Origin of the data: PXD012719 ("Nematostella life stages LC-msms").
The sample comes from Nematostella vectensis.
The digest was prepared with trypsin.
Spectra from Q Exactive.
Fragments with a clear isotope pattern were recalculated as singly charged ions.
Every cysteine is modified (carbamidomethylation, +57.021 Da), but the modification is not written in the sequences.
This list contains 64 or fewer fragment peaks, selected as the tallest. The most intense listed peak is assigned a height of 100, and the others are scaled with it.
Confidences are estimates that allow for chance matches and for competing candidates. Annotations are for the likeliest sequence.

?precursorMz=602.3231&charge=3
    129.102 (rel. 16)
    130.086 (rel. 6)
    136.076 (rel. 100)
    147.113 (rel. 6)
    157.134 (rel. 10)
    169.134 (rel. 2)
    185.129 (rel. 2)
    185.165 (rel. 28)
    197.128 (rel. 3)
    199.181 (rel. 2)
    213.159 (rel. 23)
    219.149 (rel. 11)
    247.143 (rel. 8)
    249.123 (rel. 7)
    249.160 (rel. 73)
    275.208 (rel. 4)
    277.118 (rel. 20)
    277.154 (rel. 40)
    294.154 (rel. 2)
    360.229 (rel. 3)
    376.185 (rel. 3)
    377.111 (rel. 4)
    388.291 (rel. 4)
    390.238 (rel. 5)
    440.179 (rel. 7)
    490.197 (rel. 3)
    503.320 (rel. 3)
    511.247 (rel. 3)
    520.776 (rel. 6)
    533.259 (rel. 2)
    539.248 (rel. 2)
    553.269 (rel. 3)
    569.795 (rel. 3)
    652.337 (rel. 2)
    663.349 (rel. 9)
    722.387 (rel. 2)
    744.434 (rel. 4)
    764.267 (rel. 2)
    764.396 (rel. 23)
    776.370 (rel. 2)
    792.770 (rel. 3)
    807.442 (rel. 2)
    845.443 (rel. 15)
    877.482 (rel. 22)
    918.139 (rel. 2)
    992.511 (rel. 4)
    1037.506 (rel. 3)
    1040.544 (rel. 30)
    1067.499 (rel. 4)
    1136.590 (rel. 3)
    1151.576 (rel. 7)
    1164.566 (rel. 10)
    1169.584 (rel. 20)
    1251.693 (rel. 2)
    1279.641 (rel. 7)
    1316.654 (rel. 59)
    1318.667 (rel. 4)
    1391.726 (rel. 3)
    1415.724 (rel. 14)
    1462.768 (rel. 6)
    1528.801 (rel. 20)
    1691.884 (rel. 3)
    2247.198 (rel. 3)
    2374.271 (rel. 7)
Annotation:
147.113: y1+ +K
275.208: y2+ +K
388.291: y3+ +L
503.320: y4+ +D
663.349: y5+ +C
764.396: y6+ +T
877.482: y7+ +L
1040.544: y8+ +Y
520.776: y8++
1169.584: y9+ +E
1316.654: y10+ +F
1415.724: y11+ +V
1528.801: y12+ +L
1691.884: y13+ +Y
277.154: b2+ +LY
390.238: b3+ +L
129.102: y1-H2O+
130.086: y1-NH3+
1151.576: y9-H2O+
249.160: a2+
185.165: internal LV-CO
213.159: internal LV
219.149: internal VF-CO
247.143: internal VF
249.123: internal FE-CO
277.118: internal FE
360.229: internal LVF
376.185: internal VFE
377.111: internal TCD
440.179: internal FEY
490.197: internal LTCD
539.248: internal VFEY
553.269: internal FEYL
136.076: imm. Y
Candidate sequences:
1. LYLVFEYLTCDLKK 99%
Calculated mass: 1803.9481 Da; Precursor mass error: -0.3 ppm; Intensity explained: 84%; Bond coverage: 13 of 13; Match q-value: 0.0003; Measured neutral mass: 1803.947 Da; Residues the ladder does not order: none